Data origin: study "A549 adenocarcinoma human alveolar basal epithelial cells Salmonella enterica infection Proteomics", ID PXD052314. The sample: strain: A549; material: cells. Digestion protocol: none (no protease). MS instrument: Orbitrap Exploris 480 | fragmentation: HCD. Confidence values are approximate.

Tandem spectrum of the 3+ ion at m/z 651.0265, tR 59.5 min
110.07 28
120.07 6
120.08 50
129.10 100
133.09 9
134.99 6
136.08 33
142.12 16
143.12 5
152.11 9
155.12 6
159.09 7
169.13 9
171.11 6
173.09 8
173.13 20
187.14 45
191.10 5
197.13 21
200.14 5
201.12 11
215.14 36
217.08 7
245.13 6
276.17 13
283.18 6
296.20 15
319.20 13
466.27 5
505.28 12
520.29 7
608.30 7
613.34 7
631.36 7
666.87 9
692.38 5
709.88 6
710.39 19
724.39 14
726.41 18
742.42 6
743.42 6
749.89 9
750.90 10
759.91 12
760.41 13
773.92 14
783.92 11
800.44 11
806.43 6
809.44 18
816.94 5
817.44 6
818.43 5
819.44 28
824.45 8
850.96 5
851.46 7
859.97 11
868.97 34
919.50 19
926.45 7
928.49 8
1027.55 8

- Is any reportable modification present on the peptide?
  No, there is none to report.

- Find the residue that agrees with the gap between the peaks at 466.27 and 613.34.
  For a gap of 147.07, the match is phenylalanine (F), with residue mass 147.07.

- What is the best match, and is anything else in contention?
  LTVADIRKQSEPFFKAT (high, 99%)

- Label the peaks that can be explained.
  y1 = 120.07, immonium F = 120.08, internal VA-CO = 143.12, internal VA = 171.11, y2-H2O = 173.09, internal TV-CO = 173.13, a2 = 187.14, y2 = 191.10, b2-H2O = 197.13, internal KA = 200.14, internal TV = 201.12, b2 = 215.14, internal SE = 217.08, internal PF = 245.13, internal FK = 276.17, b3-H2O = 296.20, y3 = 319.20, y4 = 466.27, internal PFFK = 520.29, y5 = 613.34, y6-H2O = 692.38, y6 = 710.39, y12 2+ = 726.41, b13 2+ = 743.42, y13 2+ = 783.92, b14 2+ = 816.94, b14 2+ M+1 = 817.44, y14 2+ = 819.44, y15-H2O 2+ = 859.97, y15 2+ = 868.97, y16 2+ = 919.50

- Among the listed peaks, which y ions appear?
  y1, y2, y3, y4, y5, y6, y12, y13, y14, y15 and y16.

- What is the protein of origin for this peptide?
  Glucose-6-phosphate 1-dehydrogenase (G6PD, P11413, Homo sapiens), residues 75 to 91.